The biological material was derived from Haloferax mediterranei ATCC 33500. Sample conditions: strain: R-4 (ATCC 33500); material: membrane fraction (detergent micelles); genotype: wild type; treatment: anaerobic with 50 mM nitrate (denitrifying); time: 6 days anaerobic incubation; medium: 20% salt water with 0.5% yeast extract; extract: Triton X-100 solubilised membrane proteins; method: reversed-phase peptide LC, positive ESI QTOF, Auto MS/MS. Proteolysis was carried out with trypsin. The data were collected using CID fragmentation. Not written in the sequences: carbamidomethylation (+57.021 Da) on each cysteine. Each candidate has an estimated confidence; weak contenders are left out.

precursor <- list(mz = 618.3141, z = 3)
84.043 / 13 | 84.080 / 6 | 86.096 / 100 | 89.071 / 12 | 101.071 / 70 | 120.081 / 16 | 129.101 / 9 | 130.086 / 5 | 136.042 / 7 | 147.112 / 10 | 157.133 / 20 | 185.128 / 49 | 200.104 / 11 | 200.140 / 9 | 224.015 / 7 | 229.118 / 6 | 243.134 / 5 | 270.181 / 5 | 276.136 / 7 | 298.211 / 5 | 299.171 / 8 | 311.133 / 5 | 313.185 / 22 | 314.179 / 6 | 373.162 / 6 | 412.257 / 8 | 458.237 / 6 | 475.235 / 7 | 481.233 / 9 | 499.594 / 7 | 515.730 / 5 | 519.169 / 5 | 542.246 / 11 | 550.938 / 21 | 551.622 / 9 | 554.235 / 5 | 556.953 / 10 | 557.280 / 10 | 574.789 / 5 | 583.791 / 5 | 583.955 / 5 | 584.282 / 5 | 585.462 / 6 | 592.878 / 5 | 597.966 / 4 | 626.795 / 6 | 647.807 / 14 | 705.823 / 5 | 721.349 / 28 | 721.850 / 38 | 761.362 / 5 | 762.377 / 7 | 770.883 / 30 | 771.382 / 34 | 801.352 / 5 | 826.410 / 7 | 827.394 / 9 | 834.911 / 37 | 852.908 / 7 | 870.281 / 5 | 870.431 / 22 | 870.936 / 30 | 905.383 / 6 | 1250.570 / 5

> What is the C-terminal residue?
Residue: lysine (K).

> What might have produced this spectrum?
1. LAQVFQEEERYEALK: 0.90

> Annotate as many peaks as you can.
84.043	imm(E-H2O)
84.080	imm(K-NH3)
86.096	imm(L/I)
101.071	imm(Q)
120.081	imm(F)
129.101	y1-H2O+
130.086	y1-NH3+
147.112	y1+
157.133	a2+
185.128	b2+
200.104	internal AQ
276.136	internal FQ
299.171	internal AQV
313.185	b3+
412.257	b4+
583.791	y9++
721.349	y11++
721.850	y11++ isotope
762.377	y12-NH3++
770.883	y12++
771.382	y12++ isotope
834.911	y13++
870.431	y14++
870.936	y14++ isotope